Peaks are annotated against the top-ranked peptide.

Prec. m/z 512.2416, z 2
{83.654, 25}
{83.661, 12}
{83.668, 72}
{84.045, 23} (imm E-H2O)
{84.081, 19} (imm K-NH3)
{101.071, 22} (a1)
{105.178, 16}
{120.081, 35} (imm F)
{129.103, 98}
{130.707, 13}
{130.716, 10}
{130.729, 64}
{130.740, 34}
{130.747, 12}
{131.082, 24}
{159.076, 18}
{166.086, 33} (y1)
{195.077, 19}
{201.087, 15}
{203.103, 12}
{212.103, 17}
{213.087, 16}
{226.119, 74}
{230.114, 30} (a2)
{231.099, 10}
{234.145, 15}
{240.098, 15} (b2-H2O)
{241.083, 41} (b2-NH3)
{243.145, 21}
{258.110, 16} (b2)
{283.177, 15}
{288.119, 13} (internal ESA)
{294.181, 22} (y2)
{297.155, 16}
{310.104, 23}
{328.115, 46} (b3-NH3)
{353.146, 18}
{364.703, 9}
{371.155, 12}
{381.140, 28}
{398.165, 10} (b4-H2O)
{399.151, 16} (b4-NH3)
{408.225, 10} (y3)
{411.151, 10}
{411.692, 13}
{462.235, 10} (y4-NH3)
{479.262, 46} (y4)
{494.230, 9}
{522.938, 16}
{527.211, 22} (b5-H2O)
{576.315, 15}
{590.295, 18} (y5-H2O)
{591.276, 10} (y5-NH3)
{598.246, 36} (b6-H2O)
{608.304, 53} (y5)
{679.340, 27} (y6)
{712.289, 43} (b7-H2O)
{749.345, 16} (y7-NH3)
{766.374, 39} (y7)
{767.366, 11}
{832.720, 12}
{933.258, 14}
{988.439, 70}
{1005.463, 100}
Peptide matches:
- QESAEANKF (99%)
Modifications: none
Calculated mass: 1022.4669 Da
Precursor error: +1.7 ppm
Bonds covered: 7 of 8
Protein: Nucleolar complex protein 2 homolog (NOC2L, Q9Y3T9)
Measured neutral mass: 1022.469 Da

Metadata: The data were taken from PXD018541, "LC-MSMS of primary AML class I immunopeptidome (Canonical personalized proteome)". This one is from Homo sapiens. Recorded for this sample: material: xenograft tumor from NSG mouse; clinical group: acute myeloid leukemia; extract: MHC class I peptides. The peptides were measured without protease digestion. The mass spectrometer used for acquisition was Q Exactive HF.